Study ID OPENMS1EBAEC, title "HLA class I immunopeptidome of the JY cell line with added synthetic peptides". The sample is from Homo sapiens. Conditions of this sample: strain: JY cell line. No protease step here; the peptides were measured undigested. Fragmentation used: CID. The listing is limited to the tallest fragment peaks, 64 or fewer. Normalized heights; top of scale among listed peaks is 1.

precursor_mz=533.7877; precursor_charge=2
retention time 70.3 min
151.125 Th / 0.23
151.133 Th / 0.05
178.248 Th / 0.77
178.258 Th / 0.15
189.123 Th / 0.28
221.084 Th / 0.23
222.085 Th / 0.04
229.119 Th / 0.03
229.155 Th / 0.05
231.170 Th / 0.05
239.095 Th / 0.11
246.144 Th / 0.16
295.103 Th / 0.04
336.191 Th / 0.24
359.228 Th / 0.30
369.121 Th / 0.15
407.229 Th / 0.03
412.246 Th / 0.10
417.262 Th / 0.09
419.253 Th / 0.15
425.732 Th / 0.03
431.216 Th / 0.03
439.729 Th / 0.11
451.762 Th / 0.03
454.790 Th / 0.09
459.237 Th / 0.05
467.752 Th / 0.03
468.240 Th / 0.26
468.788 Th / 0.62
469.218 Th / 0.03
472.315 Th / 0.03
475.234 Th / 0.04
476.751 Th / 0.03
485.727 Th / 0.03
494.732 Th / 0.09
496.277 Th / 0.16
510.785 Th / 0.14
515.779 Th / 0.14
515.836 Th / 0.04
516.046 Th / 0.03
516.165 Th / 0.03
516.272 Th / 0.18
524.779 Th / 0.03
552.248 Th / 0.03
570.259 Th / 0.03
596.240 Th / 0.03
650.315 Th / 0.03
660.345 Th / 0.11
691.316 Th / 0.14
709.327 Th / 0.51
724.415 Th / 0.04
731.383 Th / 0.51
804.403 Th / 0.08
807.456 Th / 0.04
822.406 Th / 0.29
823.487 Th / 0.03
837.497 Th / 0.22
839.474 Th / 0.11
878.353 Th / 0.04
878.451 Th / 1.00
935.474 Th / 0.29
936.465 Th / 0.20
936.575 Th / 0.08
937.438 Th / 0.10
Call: RLFDQAFGL
Match probability: 99%
Next best: -
Elemental formula: C50H75N13O13
Error: +0.1 ppm
Intensity explained: 33%
Bonds covered: 5 of 8
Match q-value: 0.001
Protein: Heat shock protein beta-1 (HSPB1, P04792)
Position in protein: 27-35
Measured neutral mass: 1065.561 Da
Marked peaks:
151.125 Th / 0.23 [n/a]
151.133 Th / 0.05 [n/a]
178.248 Th / 0.77 [n/a]
178.258 Th / 0.15 [n/a]
189.123 Th / 0.28 [y2]
221.084 Th / 0.23 [n/a]
222.085 Th / 0.04 [n/a]
229.119 Th / 0.03 [n/a]
229.155 Th / 0.05 [n/a]
231.170 Th / 0.05 [n/a]
239.095 Th / 0.11 [n/a]
246.144 Th / 0.16 [n/a]
295.103 Th / 0.04 [n/a]
336.191 Th / 0.24 [y3]
359.228 Th / 0.30 [n/a]
369.121 Th / 0.15 [n/a]
407.229 Th / 0.03 [y4]
412.246 Th / 0.10 [n/a]
417.262 Th / 0.09 [b3]
419.253 Th / 0.15 [n/a]
425.732 Th / 0.03 [n/a]
431.216 Th / 0.03 [b7-NH3²⁺]
439.729 Th / 0.11 [b7²⁺]
451.762 Th / 0.03 [n/a]
454.790 Th / 0.09 [n/a]
459.237 Th / 0.05 [b8-H2O²⁺]
467.752 Th / 0.03 [n/a]
468.240 Th / 0.26 [b8²⁺]
468.788 Th / 0.62 [n/a]
469.218 Th / 0.03 [n/a]
472.315 Th / 0.03 [n/a]
475.234 Th / 0.04 [n/a]
476.751 Th / 0.03 [n/a]
485.727 Th / 0.03 [n/a]
494.732 Th / 0.09 [n/a]
496.277 Th / 0.16 [n/a]
510.785 Th / 0.14 [n/a]
515.779 Th / 0.14 [n/a]
515.836 Th / 0.04 [n/a]
516.046 Th / 0.03 [n/a]
516.165 Th / 0.03 [n/a]
516.272 Th / 0.18 [n/a]
524.779 Th / 0.03 [prec-H2O²⁺]
552.248 Th / 0.03 [n/a]
570.259 Th / 0.03 [n/a]
596.240 Th / 0.03 [n/a]
650.315 Th / 0.03 [y6]
660.345 Th / 0.11 [b5]
691.316 Th / 0.14 [n/a]
709.327 Th / 0.51 [n/a]
724.415 Th / 0.04 [n/a]
731.383 Th / 0.51 [b6]
804.403 Th / 0.08 [n/a]
807.456 Th / 0.04 [n/a]
822.406 Th / 0.29 [n/a]
823.487 Th / 0.03 [n/a]
837.497 Th / 0.22 [n/a]
839.474 Th / 0.11 [n/a]
878.353 Th / 0.04 [n/a]
878.451 Th / 1.00 [b7]
935.474 Th / 0.29 [b8]
936.465 Th / 0.20 [n/a]
936.575 Th / 0.08 [n/a]
937.438 Th / 0.10 [n/a]